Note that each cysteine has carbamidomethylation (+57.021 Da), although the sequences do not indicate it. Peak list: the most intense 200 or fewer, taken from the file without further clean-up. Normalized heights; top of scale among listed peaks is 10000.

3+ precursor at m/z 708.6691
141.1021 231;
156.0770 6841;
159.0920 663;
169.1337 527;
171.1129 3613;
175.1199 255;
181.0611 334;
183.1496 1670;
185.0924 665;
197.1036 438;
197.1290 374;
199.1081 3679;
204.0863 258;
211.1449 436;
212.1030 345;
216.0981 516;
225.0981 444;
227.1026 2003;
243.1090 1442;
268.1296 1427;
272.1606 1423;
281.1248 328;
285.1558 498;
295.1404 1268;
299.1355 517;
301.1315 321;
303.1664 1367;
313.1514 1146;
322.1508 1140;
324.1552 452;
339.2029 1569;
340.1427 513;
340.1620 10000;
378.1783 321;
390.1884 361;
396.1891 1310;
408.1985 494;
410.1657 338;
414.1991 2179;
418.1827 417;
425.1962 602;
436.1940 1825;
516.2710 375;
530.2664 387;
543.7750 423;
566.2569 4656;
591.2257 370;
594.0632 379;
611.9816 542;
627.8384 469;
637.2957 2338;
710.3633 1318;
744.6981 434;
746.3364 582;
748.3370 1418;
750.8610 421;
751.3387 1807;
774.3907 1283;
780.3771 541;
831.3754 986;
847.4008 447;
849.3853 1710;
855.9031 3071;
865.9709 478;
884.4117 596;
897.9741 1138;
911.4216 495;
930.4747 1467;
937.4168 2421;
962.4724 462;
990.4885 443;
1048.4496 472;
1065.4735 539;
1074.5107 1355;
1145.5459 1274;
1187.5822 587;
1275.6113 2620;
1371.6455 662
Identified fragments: 156.0770 y1, 243.1090 y2, 340.1620 y3, 566.2569 y5, 637.2957 y6, 751.3387 y7, 937.4168 y8, 1065.4735 y9, 1275.6113 y11, 855.9031 y15++, 199.1081 b2, 414.1991 b4, 849.3853 b8, 425.1962 b8++, 530.2664 b10++, 1187.5822 b11, 225.0981 y2-H2O, 322.1508 y3-H2O, 1048.4496 y9-NH3, 911.4216 y16-NH3++, 268.1296 b3-H2O, 396.1891 b4-H2O, 831.3754 b8-H2O, 884.4117 b16-NH3++, 171.1129 a2, 183.1496 internal PI-CO, 185.0924 internal PS, 211.1449 internal PI, 212.1030 internal PN, 216.0981 internal SQ, 227.1026 internal PE, 281.1248 internal PNS-H2O, 295.1404 internal PSQ-H2O, 299.1355 internal PNS, 301.1315 internal WN, 313.1514 internal PSQ, 324.1552 internal PEP, 339.2029 internal PIQ, 436.1940 internal PNSH, 710.3633 internal PIQWNA, 159.0920 imm(W)
Ranked matches:
* TPSQPNSHPIQWNAPEPSH [very strong]
Formula: C93H134N28O30
Intensity explained: 75%
Backbone bonds with an ion: 11 of 18
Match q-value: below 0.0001
Protein: Fibronectin (Fn1, P11276)
Protein's organism: Mus musculus

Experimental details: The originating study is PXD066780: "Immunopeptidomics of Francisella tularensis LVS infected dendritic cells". Digestion enzyme: none used. Instrument of acquisition: Q Exactive.